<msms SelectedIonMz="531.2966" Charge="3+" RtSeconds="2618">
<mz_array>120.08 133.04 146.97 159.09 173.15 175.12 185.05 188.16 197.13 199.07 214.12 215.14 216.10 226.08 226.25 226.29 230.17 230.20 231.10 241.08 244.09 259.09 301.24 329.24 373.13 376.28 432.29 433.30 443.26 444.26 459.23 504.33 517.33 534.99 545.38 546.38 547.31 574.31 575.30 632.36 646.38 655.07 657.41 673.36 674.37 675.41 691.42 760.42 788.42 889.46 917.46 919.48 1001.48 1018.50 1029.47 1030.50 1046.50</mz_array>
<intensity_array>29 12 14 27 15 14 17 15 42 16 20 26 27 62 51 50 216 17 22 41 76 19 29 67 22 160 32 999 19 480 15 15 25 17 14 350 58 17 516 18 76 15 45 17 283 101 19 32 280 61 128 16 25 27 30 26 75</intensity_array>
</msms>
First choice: (tmt)-VDMVNEEIGK(tmt)
Assignment confidence: very strong
Elemental formula: C63[13C]8H120N14[15N]2O22S
Calculated monoisotopic mass: 1590.8693 Da
From protein: Elongation factor-like GTPase 1 (EFL1, Q7Z2Z2)
Protein's organism: Homo sapiens
Order taken from the database: none
Identified fragments:
214.12  int. VN
216.10  int. NE-CO
226.08  int. NE-H2O
230.17  intact tag
231.10  int. EE-CO
241.08  int. EE-H2O
244.09  int. NE
259.09  int. EE
301.24  a1
329.24  b1
373.13  int. NEE
376.28  y1
433.30  y2
444.26  b2
546.38  y3
547.31  a3
575.30  b3
646.38  a4
657.41  y4-H2O
674.37  b4
760.42  a5
788.42  b5
889.46  a6
917.46  b6
1018.50  a7
1029.47  b7-NH3
1046.50  b7

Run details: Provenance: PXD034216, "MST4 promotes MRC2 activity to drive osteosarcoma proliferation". This sample is of Homo sapiens origin. Sample conditions: strain: SaOS-2; material: osteosarcoma cells; tmt mix: MST4 overexpression and empty vector control, three replicates each. Digestion: trypsin. Fragmentation: HCD; instrument: Orbitrap Fusion.